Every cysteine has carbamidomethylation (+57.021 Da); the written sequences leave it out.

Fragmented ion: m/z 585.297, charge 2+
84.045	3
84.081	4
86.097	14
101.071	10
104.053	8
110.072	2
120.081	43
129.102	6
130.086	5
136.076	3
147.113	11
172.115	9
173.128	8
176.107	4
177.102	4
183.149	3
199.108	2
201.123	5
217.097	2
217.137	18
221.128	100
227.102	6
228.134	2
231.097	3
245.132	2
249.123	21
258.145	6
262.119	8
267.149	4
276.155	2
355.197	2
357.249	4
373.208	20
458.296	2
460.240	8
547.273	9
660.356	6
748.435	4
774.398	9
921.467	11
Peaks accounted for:
- y1 +K, 147.113
- y2 +E, 276.155
- y3 +P, 373.208
- y4 +S, 460.240
- y5 +S, 547.273
- y6 +L, 660.356
- y7 +N, 774.398
- y8 +F, 921.467
- b2 +TF, 249.123
- y1-H2O, 129.102
- y1-NH3, 130.086
- y2-H2O, 258.145
- y3-H2O, 355.197
- a2, 221.128
- LS-CO internal, 173.128
- PE-CO internal, 199.108
- LS internal, 201.123
- PE internal, 227.102
- NL internal, 228.134
- FN internal, 262.119
- immonium E-H2O, 84.045
- immonium K-NH3, 84.081
- immonium L/I, 86.097
- immonium F, 120.081
Ranking:
* TFFNLSSPEK: 99%
Formula: C54H80N12O17; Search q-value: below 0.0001

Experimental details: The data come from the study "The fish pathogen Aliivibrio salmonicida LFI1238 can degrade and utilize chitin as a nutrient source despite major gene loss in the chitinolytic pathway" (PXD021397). Sample species: Aliivibrio salmonicida LFI1238. Conditions of this sample: strain: LFI1238; medium: minimal medium with 1% beta-chitin as sole carbon source; time: mid-exponential phase. Protease used: trypsin. Fragmentation by HCD; spectra measured on Q Exactive.